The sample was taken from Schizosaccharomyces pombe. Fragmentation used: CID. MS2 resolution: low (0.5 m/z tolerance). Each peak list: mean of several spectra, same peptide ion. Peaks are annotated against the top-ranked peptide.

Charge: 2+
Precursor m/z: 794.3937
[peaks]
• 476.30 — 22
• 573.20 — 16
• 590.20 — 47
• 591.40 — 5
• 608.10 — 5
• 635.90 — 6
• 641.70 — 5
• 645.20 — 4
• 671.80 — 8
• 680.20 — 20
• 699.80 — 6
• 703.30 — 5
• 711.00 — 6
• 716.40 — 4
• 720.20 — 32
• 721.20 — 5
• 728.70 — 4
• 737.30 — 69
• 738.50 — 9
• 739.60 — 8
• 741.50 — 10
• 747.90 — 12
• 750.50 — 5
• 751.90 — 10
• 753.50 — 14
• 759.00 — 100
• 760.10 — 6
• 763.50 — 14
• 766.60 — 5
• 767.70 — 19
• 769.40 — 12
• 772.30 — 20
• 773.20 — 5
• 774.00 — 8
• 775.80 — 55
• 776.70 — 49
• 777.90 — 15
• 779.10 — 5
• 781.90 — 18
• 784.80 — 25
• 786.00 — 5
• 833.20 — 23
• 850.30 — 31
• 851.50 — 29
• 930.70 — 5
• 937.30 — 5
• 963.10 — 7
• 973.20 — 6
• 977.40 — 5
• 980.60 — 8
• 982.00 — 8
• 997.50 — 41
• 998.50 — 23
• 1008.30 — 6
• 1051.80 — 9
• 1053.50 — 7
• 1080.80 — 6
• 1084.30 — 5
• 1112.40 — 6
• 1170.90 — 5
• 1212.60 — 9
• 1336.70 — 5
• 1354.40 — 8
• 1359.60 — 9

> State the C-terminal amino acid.
That is lysine (K).

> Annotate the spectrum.
476.30 y4 | 590.20 y5 | 737.30 y6 | 850.30 y7 | 997.50 y8 | 1212.60 y10 | 1359.60 y11 | 680.20 y11++ | 1112.40 b9 | 1354.40 b11 | 1336.70 b11-H2O | 573.20 b5-H2O or y5-NH3 | 720.20 b6-H2O or y6-NH3 | 980.60 b8-H2O or y8-NH3

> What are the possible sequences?
* EVFSQFLFNNQSK - 0.99